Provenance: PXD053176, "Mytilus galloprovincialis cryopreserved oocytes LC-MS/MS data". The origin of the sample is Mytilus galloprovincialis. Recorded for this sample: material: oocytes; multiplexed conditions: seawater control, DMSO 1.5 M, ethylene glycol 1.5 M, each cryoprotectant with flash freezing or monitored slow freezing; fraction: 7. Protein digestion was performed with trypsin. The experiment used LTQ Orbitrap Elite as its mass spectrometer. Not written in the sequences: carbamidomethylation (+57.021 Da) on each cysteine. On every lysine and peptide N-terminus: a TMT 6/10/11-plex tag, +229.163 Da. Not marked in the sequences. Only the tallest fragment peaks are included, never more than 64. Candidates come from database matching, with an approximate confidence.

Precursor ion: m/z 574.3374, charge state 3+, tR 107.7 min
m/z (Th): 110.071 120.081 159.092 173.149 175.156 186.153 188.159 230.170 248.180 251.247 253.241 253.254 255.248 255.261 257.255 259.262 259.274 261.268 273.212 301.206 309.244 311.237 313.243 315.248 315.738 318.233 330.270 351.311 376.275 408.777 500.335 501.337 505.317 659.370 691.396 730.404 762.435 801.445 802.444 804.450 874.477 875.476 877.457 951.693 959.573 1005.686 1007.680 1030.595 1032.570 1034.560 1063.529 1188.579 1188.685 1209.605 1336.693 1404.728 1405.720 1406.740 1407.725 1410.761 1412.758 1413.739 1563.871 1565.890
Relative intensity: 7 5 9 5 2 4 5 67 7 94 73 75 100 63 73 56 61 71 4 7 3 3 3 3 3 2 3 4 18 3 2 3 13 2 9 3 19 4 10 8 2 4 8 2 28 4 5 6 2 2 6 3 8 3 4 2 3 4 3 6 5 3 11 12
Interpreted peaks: 159.09: Imm-W, 230.17: intact tag, 273.21: a1, 301.21: b1, 376.28: y1, 505.32: y2, 691.40: y3, 762.44: y4, 877.46: y5, 959.57: b4, 1030.60: b5, 1063.53: y6
Putative peptide: AKWDAWEK (probable)
Modified residues: only the fixed ones | Molecular formula: C73[13C]12H128N15[15N]3O19 | Monoisotopic mass: 1719.9917 Da | Precursor mass error: -0.8 ppm | Cleavages seen: 7 of 7 | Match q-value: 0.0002 | Precursor neutral mass: 1719.990 Da | Order not shown by the fragments: none